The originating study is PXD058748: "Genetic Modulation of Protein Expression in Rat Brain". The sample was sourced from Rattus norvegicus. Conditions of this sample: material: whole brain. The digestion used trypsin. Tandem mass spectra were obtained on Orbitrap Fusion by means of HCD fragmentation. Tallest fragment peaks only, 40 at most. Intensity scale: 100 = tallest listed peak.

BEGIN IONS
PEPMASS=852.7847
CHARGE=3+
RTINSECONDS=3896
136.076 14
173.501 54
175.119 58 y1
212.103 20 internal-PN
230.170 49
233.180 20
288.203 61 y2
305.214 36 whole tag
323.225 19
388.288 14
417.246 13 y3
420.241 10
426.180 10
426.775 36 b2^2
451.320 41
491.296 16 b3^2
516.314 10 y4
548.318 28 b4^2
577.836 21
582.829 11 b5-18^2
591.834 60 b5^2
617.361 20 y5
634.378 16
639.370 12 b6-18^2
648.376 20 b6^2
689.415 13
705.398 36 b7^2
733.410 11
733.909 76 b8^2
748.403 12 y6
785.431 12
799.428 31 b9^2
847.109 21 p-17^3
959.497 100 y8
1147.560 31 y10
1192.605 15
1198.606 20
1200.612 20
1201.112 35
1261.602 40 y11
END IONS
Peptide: [TMTpro]-K[TMTpro]DENSINGMPNMTVELR 99%
PTMs: a TMTpro tag on the N-terminus and a TMTpro tag on K1 | Elemental formula: C95[13C]14H184N26[15N]4O35S2 | Backbone bonds with an ion: 14 of 16 | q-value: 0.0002 | Protein match: Glycogen debranching enzyme (Agl, A6HVA9) | Protein's organism: Rattus norvegicus | Order taken from the database: K1-D2, P10-N11